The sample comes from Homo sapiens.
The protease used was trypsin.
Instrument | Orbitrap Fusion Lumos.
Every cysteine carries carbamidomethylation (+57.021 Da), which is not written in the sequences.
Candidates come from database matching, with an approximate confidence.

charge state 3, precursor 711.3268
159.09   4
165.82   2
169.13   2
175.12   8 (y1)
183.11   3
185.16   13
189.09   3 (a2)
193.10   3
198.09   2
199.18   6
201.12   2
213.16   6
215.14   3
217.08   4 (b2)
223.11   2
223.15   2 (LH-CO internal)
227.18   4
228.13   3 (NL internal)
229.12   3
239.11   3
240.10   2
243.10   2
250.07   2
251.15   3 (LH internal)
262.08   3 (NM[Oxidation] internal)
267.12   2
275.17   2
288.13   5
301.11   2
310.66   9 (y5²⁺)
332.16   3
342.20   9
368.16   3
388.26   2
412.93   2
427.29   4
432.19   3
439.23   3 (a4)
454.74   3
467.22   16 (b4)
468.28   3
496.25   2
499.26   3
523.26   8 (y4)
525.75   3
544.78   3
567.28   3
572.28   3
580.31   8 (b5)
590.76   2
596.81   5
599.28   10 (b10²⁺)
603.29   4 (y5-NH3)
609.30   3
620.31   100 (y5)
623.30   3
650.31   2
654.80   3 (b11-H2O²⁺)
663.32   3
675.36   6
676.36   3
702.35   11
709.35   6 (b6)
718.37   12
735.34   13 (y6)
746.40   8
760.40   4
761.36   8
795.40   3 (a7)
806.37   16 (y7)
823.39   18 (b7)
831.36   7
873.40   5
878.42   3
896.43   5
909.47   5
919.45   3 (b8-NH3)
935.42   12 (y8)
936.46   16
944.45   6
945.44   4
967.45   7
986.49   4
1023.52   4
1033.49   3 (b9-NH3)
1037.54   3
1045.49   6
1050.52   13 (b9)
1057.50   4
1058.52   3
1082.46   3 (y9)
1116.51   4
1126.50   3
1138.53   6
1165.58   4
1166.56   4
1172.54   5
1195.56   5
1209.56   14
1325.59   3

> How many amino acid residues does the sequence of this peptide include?
The peptide has 18 residues.

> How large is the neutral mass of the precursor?
First m/z − 1.00728, then × 3: 2130.959 Da.

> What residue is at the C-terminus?
R = arginine.

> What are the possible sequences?
SELHIENLNM[Oxidation]EADPGQYR
Confidence: confident, 99%

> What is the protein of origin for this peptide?
Basigin (BSG, P35613), residues 283 to 300.

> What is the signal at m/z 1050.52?
The peak at m/z 1050.52 comes from b9, that is, the first 9 residues (SELHIENLN), charge 1+.